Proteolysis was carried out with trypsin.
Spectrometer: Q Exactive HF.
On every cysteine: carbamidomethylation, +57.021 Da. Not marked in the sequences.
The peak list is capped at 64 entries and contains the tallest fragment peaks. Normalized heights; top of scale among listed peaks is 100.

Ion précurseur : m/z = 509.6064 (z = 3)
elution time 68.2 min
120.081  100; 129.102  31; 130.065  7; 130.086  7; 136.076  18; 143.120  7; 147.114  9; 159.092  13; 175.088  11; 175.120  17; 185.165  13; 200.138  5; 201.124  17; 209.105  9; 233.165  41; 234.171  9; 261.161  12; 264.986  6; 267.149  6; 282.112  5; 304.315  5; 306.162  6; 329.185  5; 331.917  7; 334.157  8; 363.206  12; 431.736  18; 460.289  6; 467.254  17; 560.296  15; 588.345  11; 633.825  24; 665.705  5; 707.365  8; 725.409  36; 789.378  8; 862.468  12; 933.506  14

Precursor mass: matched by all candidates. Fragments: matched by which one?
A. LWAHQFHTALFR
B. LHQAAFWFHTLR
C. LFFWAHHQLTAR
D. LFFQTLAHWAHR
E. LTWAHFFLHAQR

Which one? C, LFFWAHHQLTAR. How many b and y ions match? 2 for A, 2 for B, 13 for C, 5 for D and 2 for E.

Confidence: near certain, 99%
Explained peaks: 175.12 [y1 +R] | 460.29 [y4 +LTA] | 588.35 [y5 +Q] | 725.41 [y6 +H] | 363.21 [y6(2+)] | 862.47 [y7 +H] | 431.74 [y7(2+)] | 933.51 [y8 +A] | 467.25 [y8(2+)] | 560.30 [y9(2+) +W] | 633.83 [y10(2+) +F] | 707.37 [y11(2+) +F] | 261.16 [b2 +LF] | 233.17 [a2] | 209.11 [internal AH] | 306.16 [internal FW-28] | 334.16 [internal FW] | 120.08 [Imm-F] | 159.09 [Imm-W] | 234.17 [a2 13C]